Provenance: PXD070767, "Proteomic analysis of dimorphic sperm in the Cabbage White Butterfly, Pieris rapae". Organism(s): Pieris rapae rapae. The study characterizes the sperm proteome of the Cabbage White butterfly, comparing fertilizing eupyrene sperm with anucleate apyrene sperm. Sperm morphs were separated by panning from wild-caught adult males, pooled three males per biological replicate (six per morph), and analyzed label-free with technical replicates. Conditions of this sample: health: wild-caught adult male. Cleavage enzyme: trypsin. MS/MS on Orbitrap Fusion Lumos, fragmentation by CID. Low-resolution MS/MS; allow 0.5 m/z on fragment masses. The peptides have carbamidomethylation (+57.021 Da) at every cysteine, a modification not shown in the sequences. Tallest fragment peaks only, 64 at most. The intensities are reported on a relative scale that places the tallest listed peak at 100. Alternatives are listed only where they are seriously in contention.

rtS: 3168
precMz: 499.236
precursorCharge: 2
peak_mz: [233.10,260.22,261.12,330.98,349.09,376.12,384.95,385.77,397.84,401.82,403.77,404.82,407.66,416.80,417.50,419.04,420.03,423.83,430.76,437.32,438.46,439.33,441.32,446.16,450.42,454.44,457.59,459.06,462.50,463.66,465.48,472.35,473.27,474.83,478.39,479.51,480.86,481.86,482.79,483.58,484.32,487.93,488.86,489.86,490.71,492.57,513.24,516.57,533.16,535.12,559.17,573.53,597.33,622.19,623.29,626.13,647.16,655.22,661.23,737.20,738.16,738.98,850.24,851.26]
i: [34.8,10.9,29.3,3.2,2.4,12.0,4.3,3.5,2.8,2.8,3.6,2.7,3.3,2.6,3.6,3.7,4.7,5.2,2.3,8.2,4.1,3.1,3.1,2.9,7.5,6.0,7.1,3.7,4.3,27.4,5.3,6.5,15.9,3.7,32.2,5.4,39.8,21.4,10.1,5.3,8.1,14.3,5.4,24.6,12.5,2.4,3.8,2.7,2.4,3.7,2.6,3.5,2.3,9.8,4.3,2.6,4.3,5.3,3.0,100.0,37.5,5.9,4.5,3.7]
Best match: FLDSCDIK
Certainty: almost certain, 99%
Monoisotopic mass: 996.4586 Da
Peak annotations:
  260.22 y2
  535.12 y4
  622.19 y5
  737.20 y6
  261.12 b2
  376.12 b3
  233.10 a2